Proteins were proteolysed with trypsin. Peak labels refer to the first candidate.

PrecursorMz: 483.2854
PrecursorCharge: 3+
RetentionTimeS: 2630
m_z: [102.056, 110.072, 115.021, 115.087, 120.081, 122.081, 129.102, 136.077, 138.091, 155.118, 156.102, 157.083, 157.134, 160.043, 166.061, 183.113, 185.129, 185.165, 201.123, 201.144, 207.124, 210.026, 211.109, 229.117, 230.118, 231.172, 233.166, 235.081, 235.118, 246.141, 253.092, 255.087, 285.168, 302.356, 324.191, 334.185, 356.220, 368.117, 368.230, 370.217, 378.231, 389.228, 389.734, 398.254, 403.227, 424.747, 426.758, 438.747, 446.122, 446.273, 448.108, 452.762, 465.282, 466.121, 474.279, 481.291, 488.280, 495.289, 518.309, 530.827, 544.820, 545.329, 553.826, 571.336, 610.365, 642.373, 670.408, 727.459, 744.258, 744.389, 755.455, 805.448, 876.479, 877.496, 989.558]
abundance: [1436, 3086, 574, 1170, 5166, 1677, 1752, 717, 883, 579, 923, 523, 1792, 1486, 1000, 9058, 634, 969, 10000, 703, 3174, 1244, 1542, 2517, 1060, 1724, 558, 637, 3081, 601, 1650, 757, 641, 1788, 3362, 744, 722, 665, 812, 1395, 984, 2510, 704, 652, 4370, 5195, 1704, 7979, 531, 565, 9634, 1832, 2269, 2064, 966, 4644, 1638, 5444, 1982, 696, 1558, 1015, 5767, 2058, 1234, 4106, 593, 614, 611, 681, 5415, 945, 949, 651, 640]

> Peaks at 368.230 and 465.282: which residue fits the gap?
The two peaks differ by 97.052; this matches proline (P), residue mass 97.053.

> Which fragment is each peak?
231.172 y2 +VL; 368.230 y3 +H; 465.282 y4 +P; 518.309 y9 2+; 553.826 y10 2+ +A; 610.365 y11 2+ +L; 229.117 b2 +EV; 481.291 y8-NH3 2+; 211.109 b2-H2O; 324.191 b3-H2O; 102.056 a1; 201.123 a2; 285.168 int. AGR; 334.185 int. PHV; 398.254 int. LAGR; 110.072 H immonium; 120.081 F immonium

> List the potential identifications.
* EVLAGRPLFPHVL [0.99]

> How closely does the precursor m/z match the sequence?
Error -0.2 ppm vs. calculated m/z 483.2855.

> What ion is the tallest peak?
The peak at m/z 201.123 is assigned to a2, which represents the first 2 residues (EV), charge 1+, minus CO.